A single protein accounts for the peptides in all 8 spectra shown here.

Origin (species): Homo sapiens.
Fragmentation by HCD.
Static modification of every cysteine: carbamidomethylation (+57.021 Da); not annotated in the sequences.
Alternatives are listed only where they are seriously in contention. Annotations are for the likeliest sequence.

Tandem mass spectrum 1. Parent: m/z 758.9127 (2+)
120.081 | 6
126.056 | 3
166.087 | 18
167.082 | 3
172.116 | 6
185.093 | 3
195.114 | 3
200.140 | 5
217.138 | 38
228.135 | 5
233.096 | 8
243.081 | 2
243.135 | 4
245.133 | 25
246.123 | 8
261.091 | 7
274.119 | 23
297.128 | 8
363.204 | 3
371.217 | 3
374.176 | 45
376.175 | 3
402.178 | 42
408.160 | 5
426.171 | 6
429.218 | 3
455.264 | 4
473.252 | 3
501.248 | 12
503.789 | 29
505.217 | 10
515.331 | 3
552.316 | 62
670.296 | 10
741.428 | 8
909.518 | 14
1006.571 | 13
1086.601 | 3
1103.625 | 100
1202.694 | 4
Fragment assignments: int. PP at 195.114, int. QV-CO at 200.140, int. QV at 228.135, int. PPPA at 363.204, y6++ at 371.217, y8++ at 455.264, y9++ at 503.789, y4 at 515.331, y10++ at 552.316, y6 at 741.428, y8 at 909.518, y9 at 1006.571, y10-NH3 at 1086.601, y10 at 1103.625, y11 at 1202.694
Interpretation: WQVPPPAPEVQIR, 90%

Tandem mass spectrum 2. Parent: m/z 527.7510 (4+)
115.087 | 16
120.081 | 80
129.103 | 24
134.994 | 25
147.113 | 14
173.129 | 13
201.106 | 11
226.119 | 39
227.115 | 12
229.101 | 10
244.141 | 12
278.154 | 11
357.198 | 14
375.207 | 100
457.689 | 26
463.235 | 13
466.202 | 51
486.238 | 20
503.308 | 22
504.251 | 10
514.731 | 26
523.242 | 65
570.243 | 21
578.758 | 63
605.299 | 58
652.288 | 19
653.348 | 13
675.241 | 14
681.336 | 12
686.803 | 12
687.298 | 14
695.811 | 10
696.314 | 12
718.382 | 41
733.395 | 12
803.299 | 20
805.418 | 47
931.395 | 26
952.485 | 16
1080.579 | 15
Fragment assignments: imm F at 120.081, y1-H2O at 129.103, y1 at 147.113, int. PM-CO at 201.106, int. QP at 226.119, int. PM at 229.101, int. SR at 244.141, y2 at 278.154, y3-H2O at 357.198, y3 at 375.207, b7-NH3++ at 457.689, b7++ at 466.202, y4-H2O at 486.238, y4 at 504.251, b8++ at 514.731, parent-H2O++++ at 523.242, b9-NH3++ at 570.243, b9++ at 578.758, y5 at 605.299, b10++ at 652.288, b11-H2O++ at 686.803, b11-NH3++ at 687.298, b11++ at 695.811, b11++ isotope at 696.314, y6 at 718.382, y7 at 805.418, b7 at 931.395, y8 at 952.485
Interpretation: (+42.01)-YSRPPCQPQFSLTEPMK, 90%

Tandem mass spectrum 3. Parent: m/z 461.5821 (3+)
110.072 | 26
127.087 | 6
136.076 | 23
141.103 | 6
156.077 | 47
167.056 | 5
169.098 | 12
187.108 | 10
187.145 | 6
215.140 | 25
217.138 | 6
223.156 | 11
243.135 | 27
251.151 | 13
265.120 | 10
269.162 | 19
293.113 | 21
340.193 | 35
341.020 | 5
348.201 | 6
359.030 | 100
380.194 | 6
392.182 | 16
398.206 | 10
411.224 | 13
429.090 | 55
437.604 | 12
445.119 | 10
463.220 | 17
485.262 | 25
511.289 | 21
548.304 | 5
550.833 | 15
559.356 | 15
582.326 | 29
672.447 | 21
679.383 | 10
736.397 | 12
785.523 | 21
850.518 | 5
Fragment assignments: imm H at 110.072, imm Y at 136.076, int. PA-CO at 141.103, y1 at 156.077, int. PA at 169.098, int. LE-CO at 215.140, int. LE at 243.135, y2-H2O at 251.151, a2 at 265.120, y2 at 269.162, b2 at 293.113, y6++ at 340.193, y3-H2O at 380.194, b3 at 392.182, y3 at 398.206, int. PALE at 411.224, b4 at 463.220, y4 at 511.289, y5 at 582.326, y6 at 679.383, y7 at 736.397
Interpretation: YEVALAGPALELH, 99%

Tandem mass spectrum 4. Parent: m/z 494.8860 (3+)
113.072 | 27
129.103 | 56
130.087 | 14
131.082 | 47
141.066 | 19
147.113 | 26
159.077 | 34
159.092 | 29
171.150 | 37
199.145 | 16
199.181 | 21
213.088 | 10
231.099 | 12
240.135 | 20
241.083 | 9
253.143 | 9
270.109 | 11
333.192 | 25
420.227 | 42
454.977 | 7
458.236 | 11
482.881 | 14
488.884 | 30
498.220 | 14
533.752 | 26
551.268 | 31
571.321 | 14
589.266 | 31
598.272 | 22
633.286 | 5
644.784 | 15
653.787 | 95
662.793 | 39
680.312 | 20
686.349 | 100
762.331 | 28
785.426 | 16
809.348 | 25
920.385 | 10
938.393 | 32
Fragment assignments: y1-H2O at 129.103, y1-NH3 at 130.087, a2 at 131.082, b2-H2O at 141.066, y1 at 147.113, b2 at 159.077, imm W at 159.092, int. TE-H2O at 213.088, int. TE at 231.099, b3-H2O at 270.109, y2 at 333.192, y3 at 420.227, parent-H2O+++ at 488.884, y8++ at 533.752, y4 at 551.268, y9-H2O++ at 589.266, y9++ at 598.272, y10-H2O++ at 653.787, y10++ at 662.793, y5 at 680.312, y6 at 809.348, y7-H2O at 920.385, y7 at 938.393
Interpretation: GTEEKEEEMSWK, 99%

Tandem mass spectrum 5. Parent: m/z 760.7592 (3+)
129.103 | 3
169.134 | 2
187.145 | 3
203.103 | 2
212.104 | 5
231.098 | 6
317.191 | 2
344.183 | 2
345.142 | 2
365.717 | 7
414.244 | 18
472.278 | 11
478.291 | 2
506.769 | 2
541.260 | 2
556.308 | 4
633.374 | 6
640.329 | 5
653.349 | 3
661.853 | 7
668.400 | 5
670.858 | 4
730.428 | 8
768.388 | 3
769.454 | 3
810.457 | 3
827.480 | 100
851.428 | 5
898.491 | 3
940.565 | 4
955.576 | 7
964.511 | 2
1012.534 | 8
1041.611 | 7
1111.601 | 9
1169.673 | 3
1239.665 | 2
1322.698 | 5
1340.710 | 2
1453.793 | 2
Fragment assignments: int. TE-CO at 203.103, int. TE at 231.098, y5++ at 317.191, int. TEL at 344.183, int. TEN at 345.142, y6++ at 365.717, y7++ at 414.244, b4 at 472.278, b9++ at 506.769, int. PVTEN at 541.260, b10++ at 556.308, y5 at 633.374, int. PVTENV at 640.329, b12-H2O++ at 661.853, b6 at 668.400, b12++ at 670.858, y6 at 730.428, b7 at 769.454, y7-NH3 at 810.457, y7 at 827.480, b8 at 898.491, y8 at 940.565, b9 at 1012.534, y9 at 1041.611, b10 at 1111.601, y10 at 1169.673, b11 at 1239.665, b12-H2O at 1322.698, b12 at 1340.710, b13 at 1453.793
Interpretation: KTELPVTENVQTIPPPYVVR, 99%

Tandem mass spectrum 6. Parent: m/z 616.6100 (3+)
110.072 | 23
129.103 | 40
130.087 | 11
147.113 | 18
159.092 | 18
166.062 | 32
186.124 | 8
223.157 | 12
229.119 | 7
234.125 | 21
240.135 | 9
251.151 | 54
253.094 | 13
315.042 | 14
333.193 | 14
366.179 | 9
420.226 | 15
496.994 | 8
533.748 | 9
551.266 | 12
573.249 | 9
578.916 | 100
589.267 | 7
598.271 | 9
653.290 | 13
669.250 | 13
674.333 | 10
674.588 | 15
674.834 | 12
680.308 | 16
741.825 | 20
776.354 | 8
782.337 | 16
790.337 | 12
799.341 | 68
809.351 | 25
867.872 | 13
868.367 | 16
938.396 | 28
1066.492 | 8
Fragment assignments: imm H at 110.072, y1-H2O at 129.103, y1-NH3 at 130.087, y1 at 147.113, imm W at 159.092, a2 at 223.157, b2 at 251.151, int. HN(+0.98) at 253.094, y2 at 333.193, b3 at 366.179, y3 at 420.226, y8++ at 533.748, y4 at 551.266, y14+++ at 578.916, y9-H2O++ at 589.267, y9++ at 598.271, b6 at 653.290, y5 at 680.308, y12++ at 741.825, b7 at 782.337, y13-H2O++ at 790.337, y13++ at 799.341, y6 at 809.351, y14++ at 867.872, y14++ isotope at 868.367, y7 at 938.396, y8 at 1066.492
Interpretation: IHN(+0.98)GTEEKEEEMSWK, 99%

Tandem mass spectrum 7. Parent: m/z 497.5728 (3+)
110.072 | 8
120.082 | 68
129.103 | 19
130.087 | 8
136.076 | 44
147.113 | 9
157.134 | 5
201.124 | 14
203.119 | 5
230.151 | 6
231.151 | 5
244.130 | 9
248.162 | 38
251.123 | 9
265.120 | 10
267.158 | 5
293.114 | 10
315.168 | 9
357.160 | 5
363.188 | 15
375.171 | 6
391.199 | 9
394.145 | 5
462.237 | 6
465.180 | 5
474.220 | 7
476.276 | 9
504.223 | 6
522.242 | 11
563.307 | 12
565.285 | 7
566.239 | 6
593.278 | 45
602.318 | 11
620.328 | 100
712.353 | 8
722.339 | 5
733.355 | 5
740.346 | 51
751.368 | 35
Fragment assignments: imm F at 120.082, y1-H2O at 129.103, y1-NH3 at 130.087, y1 at 147.113, int. SL at 201.124, y2-H2O at 230.151, b2 at 244.130, y2 at 248.162, b3-H2O at 357.160, y3 at 363.188, b3 at 375.171, int. DMF at 394.145, int. DMFA at 465.180, y4 at 476.276, b4 at 522.242, y5 at 563.307, a5 at 565.285, b5 at 593.278, y6-H2O at 602.318, y6 at 620.328, a6 at 712.353, b6-H2O at 722.339, y7-H2O at 733.355, b6 at 740.346, y7 at 751.368
Interpretation: KDMFAFMGSLDTK, 99%

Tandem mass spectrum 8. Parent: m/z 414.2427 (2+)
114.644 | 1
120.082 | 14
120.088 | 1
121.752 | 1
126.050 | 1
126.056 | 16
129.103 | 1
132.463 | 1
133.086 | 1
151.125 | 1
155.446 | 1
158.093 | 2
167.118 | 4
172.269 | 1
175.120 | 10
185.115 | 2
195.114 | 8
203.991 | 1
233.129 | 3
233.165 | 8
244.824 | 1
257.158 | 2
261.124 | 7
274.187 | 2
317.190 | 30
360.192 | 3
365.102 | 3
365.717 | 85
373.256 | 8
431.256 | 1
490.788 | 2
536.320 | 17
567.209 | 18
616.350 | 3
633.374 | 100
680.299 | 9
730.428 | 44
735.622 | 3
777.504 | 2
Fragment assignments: y1-NH3 at 158.093, a2 at 167.118, y1 at 175.120, b2 at 195.114, int. PY-CO at 233.129, y2-NH3 at 257.158, int. PY at 261.124, y2 at 274.187, y5++ at 317.190, int. PYV at 360.192, y6++ at 365.717, y3 at 373.256, y4 at 536.320, y5-NH3 at 616.350, y5 at 633.374, y6 at 730.428
Interpretation: PPPYVVR, 99%

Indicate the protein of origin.
BRISC and BRCA1-A complex member 1 (BABAM1, Q9NWV8).

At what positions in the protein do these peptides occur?
WQVPPPAPEVQIR (73-85), KTELPVTENVQTIPPPYVVR (193-212), PPPYVVR (206-212), YSRPPCQPQFSLTEPMK (217-233), IHNGTEEKEEEMSWK (248-262), GTEEKEEEMSWK (251-262), KDMFAFMGSLDTK (262-274), YEVALAGPALELH (280-292).

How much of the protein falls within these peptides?
They cover 27% of the protein, 90 of its 329 residues.